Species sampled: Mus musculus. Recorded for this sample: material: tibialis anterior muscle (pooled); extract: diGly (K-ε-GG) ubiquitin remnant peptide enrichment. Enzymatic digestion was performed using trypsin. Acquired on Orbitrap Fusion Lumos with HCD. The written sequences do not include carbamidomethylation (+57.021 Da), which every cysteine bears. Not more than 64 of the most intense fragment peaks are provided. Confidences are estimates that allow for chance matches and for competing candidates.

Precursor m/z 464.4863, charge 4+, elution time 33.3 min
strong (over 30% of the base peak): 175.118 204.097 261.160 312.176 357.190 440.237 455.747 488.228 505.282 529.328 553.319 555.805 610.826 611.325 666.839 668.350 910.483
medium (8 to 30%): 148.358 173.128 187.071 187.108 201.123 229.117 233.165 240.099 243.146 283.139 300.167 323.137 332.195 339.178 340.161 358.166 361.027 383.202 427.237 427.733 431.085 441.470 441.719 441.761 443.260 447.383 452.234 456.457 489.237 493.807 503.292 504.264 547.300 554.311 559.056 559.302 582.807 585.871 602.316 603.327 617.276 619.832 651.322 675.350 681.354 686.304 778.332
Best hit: K[GG]NMEQTVK[GG]DLQHR
Confidence in the match: good, 90%
Other candidates: none
PTMs: a diglycine remnant of ubiquitin on K1 and a diglycine remnant of ubiquitin on K8
Calculated mass: 1853.9166 Da
Precursor mass error: -0.3 ppm
Share of listed intensity explained: 58%
Bond coverage: 11 of 12
Observed mass: 1853.916 Da
Residues whose order the peaks leave open: K1-N2
Annotated peaks: internal TV-CO (173.128), y1 (175.118), internal TV (201.123), internal DL (229.117), y2 (312.176), b2-H2O (339.178), b2-NH3 (340.161), b2 (357.190), y3 (440.237), internal TVK[GG] (443.260), y6++ (455.747), b3 (488.228), y7++ (505.282), y8-NH3++ (547.300), y4 (553.319), y8++ (555.805), y9-H2O++ (610.826), y9-NH3++ (611.325), b4 (617.276), y9++ (619.832), y5-NH3 (651.322), y5 (668.350), y10-H2O++ (675.350), y6 (910.483)